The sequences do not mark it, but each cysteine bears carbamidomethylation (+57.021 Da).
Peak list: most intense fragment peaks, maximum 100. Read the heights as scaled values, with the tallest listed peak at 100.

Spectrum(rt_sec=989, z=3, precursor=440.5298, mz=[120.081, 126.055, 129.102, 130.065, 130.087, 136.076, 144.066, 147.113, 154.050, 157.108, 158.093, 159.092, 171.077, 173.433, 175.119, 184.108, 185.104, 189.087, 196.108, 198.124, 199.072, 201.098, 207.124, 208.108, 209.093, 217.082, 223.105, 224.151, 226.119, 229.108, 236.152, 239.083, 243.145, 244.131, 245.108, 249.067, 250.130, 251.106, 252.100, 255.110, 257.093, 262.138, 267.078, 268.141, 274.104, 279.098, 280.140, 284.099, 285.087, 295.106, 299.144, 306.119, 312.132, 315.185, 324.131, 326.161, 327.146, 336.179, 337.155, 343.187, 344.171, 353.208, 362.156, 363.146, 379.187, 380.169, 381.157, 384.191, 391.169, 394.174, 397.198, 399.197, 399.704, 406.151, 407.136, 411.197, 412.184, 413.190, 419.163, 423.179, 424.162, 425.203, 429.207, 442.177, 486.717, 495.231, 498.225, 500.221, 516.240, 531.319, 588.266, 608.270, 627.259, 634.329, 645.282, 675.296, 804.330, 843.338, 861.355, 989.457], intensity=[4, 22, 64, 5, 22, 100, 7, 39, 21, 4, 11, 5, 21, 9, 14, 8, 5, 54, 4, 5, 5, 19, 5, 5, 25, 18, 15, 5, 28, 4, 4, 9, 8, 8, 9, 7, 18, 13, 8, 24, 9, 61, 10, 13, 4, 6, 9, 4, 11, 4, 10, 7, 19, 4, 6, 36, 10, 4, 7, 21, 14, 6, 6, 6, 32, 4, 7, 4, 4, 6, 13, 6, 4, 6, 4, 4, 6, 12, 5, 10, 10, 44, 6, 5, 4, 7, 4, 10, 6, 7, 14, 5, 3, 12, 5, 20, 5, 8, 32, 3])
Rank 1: SENKGESYYDK
Certainty: high
Calculated mass: 1318.5677 Da | Backbone bonds with an ion: 9 of 10 | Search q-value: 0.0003 | Protein match: Lipoprotein (HMPREF0397_1166, D5RD81) | Residues: 330-340 | Measured neutral mass: 1318.568 Da | Residues whose order the peaks leave open: S1-E2
Explained peaks: 129.102 -> y1-18, 130.087 -> y1-17, 136.076 -> Imm-Y, 147.113 -> y1, 189.087 -> a2, 199.072 -> b2-18, 217.082 -> b2, 244.131 -> y2-18, 245.108 -> y2-17, 262.138 -> y2, 274.104 -> internal GES, 425.203 -> y3, 429.207 -> internal ENKG, 486.717 -> y8-17(2+), 495.231 -> y8(2+), 498.225 -> b5-18, 516.240 -> b5, 588.266 -> y4, 645.282 -> b6, 675.296 -> y5, 804.330 -> y6, 861.355 -> y7, 989.457 -> y8

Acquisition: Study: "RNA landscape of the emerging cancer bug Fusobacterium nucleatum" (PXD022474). Sample from Fusobacterium nucleatum subsp. nucleatum ATCC 23726. Conditions of this sample: strain: ATCC 23726. Proteins were proteolysed with trypsin. Instrument: Orbitrap Fusion, HCD.